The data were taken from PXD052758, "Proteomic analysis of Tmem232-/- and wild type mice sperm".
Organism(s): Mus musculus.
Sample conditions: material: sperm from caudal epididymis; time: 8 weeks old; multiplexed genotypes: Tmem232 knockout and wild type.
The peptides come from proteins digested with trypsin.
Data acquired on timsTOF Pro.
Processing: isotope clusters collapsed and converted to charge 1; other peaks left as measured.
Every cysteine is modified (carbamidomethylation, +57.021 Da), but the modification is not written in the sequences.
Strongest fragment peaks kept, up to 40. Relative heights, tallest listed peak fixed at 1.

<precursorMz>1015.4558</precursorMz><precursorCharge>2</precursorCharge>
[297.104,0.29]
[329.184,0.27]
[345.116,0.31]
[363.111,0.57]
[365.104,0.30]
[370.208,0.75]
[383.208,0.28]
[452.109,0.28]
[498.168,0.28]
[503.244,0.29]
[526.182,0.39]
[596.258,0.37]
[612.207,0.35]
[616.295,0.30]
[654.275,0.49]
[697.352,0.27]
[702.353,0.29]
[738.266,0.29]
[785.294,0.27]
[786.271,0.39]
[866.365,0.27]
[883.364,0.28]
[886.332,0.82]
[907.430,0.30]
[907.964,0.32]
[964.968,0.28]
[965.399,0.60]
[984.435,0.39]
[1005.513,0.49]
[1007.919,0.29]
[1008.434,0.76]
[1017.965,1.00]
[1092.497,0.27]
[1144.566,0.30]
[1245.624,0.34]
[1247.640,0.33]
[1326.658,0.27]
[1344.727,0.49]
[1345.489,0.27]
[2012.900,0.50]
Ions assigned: [(1144.566, "y12+"), (1245.624, "y13+"), (1344.727, "y14+"), (363.111, "b3+"), (526.182, "b4+"), (886.332, "b7+")]
Suggested sequence: MCAYCVTEPSAGSDVAAIK, 60%